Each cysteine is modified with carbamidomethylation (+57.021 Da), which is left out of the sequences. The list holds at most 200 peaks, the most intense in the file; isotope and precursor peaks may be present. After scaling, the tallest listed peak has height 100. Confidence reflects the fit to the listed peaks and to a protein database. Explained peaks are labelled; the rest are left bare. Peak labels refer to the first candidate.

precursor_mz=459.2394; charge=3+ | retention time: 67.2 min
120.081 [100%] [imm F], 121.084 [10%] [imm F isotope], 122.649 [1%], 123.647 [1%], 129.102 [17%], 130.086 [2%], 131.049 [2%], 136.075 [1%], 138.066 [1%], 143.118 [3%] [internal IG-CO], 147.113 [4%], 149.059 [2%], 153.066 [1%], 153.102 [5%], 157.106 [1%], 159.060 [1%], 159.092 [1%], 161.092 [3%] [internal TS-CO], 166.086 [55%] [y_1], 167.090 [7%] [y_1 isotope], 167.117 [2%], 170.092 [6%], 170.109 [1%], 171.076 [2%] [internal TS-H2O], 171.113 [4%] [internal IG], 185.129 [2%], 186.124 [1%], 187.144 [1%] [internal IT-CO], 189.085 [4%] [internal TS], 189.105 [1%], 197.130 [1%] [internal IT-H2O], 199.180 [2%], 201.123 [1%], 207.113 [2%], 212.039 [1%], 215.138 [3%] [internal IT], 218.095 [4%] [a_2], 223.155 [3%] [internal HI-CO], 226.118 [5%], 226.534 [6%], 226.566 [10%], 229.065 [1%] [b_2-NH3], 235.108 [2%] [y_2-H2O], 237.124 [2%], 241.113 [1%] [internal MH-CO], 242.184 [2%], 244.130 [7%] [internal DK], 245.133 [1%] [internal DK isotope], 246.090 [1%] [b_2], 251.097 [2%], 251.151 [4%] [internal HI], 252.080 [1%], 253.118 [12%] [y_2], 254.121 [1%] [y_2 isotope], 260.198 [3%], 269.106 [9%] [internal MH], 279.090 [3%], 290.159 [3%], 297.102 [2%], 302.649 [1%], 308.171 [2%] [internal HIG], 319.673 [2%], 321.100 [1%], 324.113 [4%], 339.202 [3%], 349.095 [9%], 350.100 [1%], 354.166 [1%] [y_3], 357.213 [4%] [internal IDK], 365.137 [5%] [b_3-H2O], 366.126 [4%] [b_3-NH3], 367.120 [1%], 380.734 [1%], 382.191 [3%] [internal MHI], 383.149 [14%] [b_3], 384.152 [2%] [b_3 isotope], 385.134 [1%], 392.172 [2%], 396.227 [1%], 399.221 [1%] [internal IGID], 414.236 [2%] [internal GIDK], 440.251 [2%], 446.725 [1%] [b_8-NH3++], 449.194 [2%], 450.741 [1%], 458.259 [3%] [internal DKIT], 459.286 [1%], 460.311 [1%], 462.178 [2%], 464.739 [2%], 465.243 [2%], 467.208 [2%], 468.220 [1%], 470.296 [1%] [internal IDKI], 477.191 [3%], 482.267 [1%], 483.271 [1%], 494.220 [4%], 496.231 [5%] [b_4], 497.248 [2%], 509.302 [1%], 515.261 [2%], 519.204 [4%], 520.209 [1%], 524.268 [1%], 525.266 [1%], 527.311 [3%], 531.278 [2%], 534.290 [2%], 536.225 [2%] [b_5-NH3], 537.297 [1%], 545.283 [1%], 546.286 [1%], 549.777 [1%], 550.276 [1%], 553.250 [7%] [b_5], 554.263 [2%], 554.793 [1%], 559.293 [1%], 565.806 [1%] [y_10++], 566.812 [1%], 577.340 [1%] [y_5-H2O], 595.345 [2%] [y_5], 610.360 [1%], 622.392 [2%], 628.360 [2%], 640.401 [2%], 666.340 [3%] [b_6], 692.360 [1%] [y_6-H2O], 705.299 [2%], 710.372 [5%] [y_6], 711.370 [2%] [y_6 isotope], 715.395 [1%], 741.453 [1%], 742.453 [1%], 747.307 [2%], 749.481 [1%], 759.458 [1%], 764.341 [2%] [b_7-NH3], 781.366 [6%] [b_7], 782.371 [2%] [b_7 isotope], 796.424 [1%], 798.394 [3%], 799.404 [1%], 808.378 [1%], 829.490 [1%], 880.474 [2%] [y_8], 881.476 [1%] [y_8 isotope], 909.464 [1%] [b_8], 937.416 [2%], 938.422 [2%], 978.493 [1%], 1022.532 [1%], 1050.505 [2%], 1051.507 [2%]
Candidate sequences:
- NMHIGIDKITSF (confidence 99%)
PTMs: none
Formula: C61H98N16O18S
Monoisotopic mass: 1374.6966 Da
Error: -0.1 ppm
Share of listed intensity explained: 60%
Bond coverage: 10 of 11
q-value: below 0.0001
Protein match: 3-oxoacyl-[acyl-carrier-protein] synthase 2 (Ferpe_0891, H9UBW0)
Position in protein: 29-40
Termini: one end was not made by the enzyme
Order taken from the database: N1-M2

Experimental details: Origin (species): Fervidobacterium pennivorans DSM 9078. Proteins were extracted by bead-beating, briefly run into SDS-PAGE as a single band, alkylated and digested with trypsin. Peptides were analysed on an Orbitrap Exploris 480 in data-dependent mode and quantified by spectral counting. Recorded for this sample: strain: DSM 9078; genome: CP003260. The enzyme used for digestion was trypsin. Instrument: Orbitrap Exploris 480.